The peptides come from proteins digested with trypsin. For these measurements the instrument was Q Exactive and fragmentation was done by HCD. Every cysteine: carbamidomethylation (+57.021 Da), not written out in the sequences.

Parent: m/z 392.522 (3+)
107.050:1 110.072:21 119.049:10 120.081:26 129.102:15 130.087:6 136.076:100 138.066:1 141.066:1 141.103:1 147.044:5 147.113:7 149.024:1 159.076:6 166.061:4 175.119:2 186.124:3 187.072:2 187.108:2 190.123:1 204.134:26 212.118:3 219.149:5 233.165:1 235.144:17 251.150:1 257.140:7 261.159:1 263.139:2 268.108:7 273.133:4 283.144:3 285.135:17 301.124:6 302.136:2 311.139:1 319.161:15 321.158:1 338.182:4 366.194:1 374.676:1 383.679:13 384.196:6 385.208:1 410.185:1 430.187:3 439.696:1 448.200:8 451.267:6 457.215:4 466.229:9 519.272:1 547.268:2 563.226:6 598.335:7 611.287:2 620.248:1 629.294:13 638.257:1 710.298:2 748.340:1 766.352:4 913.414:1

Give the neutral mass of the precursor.
Computed: 1174.544 Da. Method: (m/z − 1.00728) × 3.

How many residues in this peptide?
Residue count: 9.

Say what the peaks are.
[(147.11, "y_1 +K"), (204.13, "y_2 +G"), (319.16, "y_3 +N(deam)"), (466.23, "y_4 +F"), (629.29, "y_5 +Y"), (766.35, "y_6 +H"), (383.68, "y_6++"), (913.41, "y_7 +F"), (457.22, "y_7++"), (263.14, "b_2 +YV"), (547.27, "b_4 +FH"), (129.10, "y_1-H2O"), (130.09, "y_1-NH3"), (186.12, "y_2-H2O"), (187.11, "y_2-NH3"), (302.14, "y_3-NH3"), (235.14, "a_2"), (519.27, "a_4"), (257.14, "internal-FH-CO"), (283.14, "internal-YF-CO"), (285.14, "internal-FH"), (311.14, "internal-YF"), (448.20, "internal-FHY"), (563.23, "internal-HYFN(deam)"), (110.07, "imm(H)"), (120.08, "imm(F)"), (136.08, "imm(Y)")]

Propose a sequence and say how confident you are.
#1 YVFHYFN(deam)GK 0.99